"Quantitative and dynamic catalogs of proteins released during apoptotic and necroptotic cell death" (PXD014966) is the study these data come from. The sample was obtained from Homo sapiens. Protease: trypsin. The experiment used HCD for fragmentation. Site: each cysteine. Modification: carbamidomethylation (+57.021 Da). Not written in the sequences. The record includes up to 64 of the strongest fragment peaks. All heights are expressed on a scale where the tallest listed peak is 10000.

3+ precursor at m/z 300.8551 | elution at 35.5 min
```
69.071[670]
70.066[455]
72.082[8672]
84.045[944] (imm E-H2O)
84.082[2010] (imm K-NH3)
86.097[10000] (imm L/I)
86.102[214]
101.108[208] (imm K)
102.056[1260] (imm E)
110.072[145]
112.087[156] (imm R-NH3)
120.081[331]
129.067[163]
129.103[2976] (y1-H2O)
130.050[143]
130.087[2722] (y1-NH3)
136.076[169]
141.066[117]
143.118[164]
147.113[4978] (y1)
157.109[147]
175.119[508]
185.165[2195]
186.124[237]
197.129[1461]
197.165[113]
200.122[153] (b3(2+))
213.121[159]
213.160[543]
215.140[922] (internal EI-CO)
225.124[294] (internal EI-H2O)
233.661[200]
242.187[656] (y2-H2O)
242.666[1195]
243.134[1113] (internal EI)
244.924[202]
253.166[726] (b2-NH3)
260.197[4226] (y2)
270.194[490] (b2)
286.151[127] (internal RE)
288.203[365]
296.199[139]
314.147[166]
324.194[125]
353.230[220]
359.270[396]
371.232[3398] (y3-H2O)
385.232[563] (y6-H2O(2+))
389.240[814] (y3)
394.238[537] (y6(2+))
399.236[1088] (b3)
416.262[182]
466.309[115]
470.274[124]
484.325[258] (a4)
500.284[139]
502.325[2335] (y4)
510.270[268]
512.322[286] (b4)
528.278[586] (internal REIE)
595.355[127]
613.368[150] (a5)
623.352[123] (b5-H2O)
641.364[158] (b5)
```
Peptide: LREIELK (uncertain, 50%) / IREIELK (uncertain, 50%)
These differ only by I and L, which have the same mass.